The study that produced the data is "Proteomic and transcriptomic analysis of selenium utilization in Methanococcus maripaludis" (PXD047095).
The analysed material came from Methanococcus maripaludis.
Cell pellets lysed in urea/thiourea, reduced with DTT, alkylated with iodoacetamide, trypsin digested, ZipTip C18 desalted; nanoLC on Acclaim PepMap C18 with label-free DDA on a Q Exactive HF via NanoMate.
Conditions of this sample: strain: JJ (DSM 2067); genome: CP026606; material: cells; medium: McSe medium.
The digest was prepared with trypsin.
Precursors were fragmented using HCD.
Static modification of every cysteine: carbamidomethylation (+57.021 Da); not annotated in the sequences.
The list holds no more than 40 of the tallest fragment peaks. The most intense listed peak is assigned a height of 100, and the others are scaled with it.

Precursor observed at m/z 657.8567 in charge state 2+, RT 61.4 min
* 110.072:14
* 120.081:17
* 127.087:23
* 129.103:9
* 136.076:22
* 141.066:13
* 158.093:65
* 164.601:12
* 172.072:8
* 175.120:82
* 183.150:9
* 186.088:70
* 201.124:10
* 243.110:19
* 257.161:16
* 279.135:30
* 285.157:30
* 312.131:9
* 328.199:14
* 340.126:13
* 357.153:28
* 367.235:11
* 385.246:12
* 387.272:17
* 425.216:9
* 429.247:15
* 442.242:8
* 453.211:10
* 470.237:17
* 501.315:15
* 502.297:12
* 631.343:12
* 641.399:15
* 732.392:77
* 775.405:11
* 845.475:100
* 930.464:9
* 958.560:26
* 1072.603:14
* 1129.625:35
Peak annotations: a2 at 158.09; int(GN) at 172.07; y1 at 175.12; b2 at 186.09; b3 at 243.11; int(GNI) at 285.16; b4-NH3 at 340.13; b4 at 357.15; y3 at 387.27; a5 at 442.24; b5-NH3 at 453.21; b5 at 470.24; y4 at 502.30; y5 at 631.34; y6 at 732.39; y7 at 845.48; y8 at 958.56; y9 at 1072.60; y10 at 1129.63
Candidate: NAGNIITEDVIR
P(correct): 99%
Alternatives: none found
Modifications: none
Molecular formula: C55H95N17O20
Calculated mass: 1313.6939 Da
Precursor mass error: +3.7 ppm
Matched intensity: 69%
Cleavages seen: 9 of 11
Measured neutral mass: 1313.699 Da
Order taken from the database: N1-A2, V10-I11